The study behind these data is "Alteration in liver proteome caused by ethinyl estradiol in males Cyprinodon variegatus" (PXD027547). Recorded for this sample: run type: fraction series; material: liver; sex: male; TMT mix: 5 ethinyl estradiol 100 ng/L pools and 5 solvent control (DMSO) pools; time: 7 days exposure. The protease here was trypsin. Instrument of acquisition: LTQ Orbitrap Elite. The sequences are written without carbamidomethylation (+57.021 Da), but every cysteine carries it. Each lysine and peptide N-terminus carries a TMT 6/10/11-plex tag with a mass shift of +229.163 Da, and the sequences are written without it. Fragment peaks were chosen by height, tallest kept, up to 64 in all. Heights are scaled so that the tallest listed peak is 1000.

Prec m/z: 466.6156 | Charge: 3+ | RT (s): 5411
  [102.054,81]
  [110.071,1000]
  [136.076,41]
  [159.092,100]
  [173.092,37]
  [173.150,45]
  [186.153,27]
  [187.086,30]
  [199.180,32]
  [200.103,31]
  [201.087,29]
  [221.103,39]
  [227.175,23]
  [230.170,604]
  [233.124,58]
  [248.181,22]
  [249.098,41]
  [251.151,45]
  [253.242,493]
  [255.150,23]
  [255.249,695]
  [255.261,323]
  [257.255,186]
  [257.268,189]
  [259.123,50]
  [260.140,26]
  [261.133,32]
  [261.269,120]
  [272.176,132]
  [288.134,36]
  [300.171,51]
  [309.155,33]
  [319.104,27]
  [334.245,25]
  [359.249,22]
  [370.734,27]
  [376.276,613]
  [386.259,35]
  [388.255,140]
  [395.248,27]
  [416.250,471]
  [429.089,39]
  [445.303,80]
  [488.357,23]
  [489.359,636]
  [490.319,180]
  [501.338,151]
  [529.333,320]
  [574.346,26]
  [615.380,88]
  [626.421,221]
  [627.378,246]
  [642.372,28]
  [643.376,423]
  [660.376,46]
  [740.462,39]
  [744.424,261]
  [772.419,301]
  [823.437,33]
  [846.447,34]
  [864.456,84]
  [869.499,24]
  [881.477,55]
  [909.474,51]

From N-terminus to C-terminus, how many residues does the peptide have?
It has 7 residues.

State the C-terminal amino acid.
Lysine (K)

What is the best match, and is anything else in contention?
WINEHLK (firm)

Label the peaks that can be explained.
110.071 (immonium H), 489.359 (y2), 376.276 (y1), 230.170 (whole tag), 416.250 (b1), 643.376 (b3), 529.333 (b2), 772.419 (b4), 744.424 (a4), 626.421 (y3), 501.338 (a2), 388.255 (a1), 159.092 (immonium W), 615.380 (a3), 102.054 (immonium E), 881.477 (a5), 909.474 (b5), 251.151 (internal HL), 869.499 (y5), 359.249 (y1-NH3)

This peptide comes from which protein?
Filamin-B-like (A0A3Q2DPS8), residues 25 to 31 (shared; other genes: 2).

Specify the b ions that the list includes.
b1, b2, b3, b4 and b5.

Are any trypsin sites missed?
No site was missed.

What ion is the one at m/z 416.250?
You are looking at b1 at m/z 416.250, which corresponds to the first residue (W), charge 1+.